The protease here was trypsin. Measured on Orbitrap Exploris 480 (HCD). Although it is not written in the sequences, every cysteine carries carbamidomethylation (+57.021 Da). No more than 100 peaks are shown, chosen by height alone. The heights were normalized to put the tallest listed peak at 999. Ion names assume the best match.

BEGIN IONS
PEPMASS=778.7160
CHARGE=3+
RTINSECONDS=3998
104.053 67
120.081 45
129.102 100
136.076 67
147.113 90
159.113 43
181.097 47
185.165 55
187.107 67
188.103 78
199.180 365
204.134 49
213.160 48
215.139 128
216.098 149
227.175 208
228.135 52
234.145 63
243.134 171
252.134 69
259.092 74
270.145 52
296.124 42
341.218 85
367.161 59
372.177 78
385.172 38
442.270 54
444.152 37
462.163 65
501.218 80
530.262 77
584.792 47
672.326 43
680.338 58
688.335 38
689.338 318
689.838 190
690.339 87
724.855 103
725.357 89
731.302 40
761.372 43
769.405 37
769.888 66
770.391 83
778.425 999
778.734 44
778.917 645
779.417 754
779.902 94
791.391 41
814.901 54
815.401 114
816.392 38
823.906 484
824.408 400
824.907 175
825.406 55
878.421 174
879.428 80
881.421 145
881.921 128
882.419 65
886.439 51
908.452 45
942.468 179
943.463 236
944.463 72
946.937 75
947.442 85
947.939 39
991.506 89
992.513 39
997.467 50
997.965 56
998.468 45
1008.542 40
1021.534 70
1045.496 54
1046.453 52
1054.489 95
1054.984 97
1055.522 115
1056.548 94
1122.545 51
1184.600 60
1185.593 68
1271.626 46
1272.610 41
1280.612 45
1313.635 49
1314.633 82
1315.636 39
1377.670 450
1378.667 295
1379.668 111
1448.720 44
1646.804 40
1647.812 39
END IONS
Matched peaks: 147.113 [y1 +K] | 204.134 [y2 +G] | 791.391 [y7] | 878.421 [y8 +S] | 991.506 [y9 +I] | 1122.545 [y10 +M] | 1280.612 [y12 +GT] | 1377.670 [y13 +P] | 689.338 [y13(2+)] | 724.855 [y14(2+) +A] | 1646.804 [y16 +PT] | 823.906 [y16(2+)] | 881.421 [y17(2+) +D] | 946.937 [y18(2+) +M] | 997.467 [y19(2+) +T] | 1054.489 [y20(2+) +N] | 227.175 [b2 +LL] | 341.218 [b3 +N] | 442.270 [b4 +T] | 688.335 [b6 +MD] | 886.439 [b8 +PT] | 129.102 [y1-H2O] | 187.107 [y2-NH3] | 680.338 [y13-H2O(2+)] | 814.901 [y16-H2O(2+)] | 815.401 [y16-NH3(2+)] | 199.180 [a2] | 188.103 [int(NT-CO)] | 216.098 [int(NT)] | 228.135 [int(LN)] | 252.134 [int(PTA-H2O)] | 270.145 [int(PTA)] | 385.172 [int(DPTA)] | 462.163 [int(NTMD)] | 104.053 [immonium M] | 689.838 [y13(2+) M+1] | 690.339 [y13(2+) M+2] | 725.357 [y14(2+) M+1] | 824.408 [y16(2+) M+1] | 824.907 [y16(2+) M+2] | 825.406 [y16(2+) M+3] | 879.428 [y8 M+1] | 881.921 [y17(2+) M+1] | 882.419 [y17(2+) M+2] | 947.442 [y18(2+) M+1] | 947.939 [y18(2+) M+2] | 992.513 [y9 M+1] | 997.965 [y19(2+) M+1] | 998.468 [y19(2+) M+2] | 1054.984 [y20(2+) M+1] | 1378.667 [y13 M+1] | 1379.668 [y13 M+2] | 1647.812 [y16 M+1]
Top candidate: LLNTMDPTAPGTMISNDTEKGK [firm, 99%]
Calculated monoisotopic mass: 2333.1243 Da | Share of listed intensity explained: 53% | Bonds covered: 14 of 21 | Precursor neutral mass: 2333.126 Da | Residues the ladder does not order: P7-T8, G11-T12, N16-K20
Likely also present: IEEELGANAVYGYK, 2+, precursor 778.38. Ions: 243.134 [b2] | 372.177 [b3] | 501.218 [b4] | 530.262 [y4] | 942.468 [y9] | 1184.600 [y11] | 1313.635 [y12]